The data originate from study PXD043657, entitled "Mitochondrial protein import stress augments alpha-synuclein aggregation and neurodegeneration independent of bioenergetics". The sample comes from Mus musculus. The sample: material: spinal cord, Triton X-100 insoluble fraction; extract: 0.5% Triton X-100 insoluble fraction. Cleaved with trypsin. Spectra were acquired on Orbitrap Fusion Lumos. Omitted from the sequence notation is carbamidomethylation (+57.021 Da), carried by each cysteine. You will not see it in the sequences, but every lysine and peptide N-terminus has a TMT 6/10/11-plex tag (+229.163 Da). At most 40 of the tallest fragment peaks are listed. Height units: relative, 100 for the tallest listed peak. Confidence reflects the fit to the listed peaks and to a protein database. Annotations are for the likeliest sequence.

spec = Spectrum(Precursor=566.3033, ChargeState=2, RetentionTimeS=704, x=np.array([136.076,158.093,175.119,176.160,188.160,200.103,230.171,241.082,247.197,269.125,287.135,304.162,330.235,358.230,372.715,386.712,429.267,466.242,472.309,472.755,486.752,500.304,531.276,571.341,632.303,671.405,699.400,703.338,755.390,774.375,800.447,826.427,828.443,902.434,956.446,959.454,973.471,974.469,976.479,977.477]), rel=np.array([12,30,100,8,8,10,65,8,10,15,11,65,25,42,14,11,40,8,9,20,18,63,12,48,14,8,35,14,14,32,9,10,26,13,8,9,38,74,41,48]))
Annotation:
175.119,y1 +R
304.162,y2 +E
632.303,y5 +AQE
703.338,y6 +A
774.375,y7 +A
358.230,b1 +Q
429.267,b2 +A
500.304,b3 +A
571.341,b4 +A
699.400,b5 +Q
828.443,b6 +E
158.093,y1-NH3
287.135,y2-NH3
330.235,a1
472.309,a3
671.405,a5
800.447,a6
200.103,int AQ
230.171,whole tag
Call: QAAAQEER 0.99
Calculated monoisotopic mass: 1130.5883 Da
Precursor mass error: +3.3 ppm
Explained intensity: 62%
Cleavages seen: 7 of 7
Protein match: Neurosecretory protein VGF (Vgf, Q0VGU4)
Position in protein: 319-326
Organism: Mus musculus
Order not shown by the fragments: none